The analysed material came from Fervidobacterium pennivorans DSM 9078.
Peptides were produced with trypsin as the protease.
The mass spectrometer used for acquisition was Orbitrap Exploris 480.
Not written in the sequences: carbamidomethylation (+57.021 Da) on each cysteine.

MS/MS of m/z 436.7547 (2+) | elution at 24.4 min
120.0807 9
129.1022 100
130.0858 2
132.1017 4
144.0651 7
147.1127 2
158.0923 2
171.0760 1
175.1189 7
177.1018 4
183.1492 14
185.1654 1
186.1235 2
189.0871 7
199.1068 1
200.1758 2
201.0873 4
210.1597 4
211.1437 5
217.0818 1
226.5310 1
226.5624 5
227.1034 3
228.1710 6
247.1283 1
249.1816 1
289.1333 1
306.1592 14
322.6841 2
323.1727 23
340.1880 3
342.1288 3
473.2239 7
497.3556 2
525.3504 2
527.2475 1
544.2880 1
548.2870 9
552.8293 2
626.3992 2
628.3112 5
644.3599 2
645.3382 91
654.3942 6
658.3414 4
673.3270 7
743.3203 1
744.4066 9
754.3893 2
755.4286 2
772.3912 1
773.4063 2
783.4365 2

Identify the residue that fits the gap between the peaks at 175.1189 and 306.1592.
The gap is 131.0403, which matches methionine (M), residue mass 131.0405.

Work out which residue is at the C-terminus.
R = arginine.

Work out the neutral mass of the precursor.
It comes to 871.495 Da, via (m/z − 1.00728) × 2.

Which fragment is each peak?
y1 (175.12) | y2 (306.16) | y4 (548.29) | y5 (645.34) | y5²⁺ (323.17) | y6 (744.41) | b2 (228.17) | y1-NH3 (158.09) | y2-NH3 (289.13) | y5-NH3 (628.31) | b2-H2O (210.16) | b2-NH3 (211.14) | a2 (200.18) | internal PLE (340.19)

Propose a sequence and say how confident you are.
KVPLEMR [0.99]

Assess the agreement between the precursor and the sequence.
Calculated m/z: 436.7548; error: -0.1 ppm.

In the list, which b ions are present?
b2.

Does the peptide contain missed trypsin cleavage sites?
The number of missed sites is 1: after K1.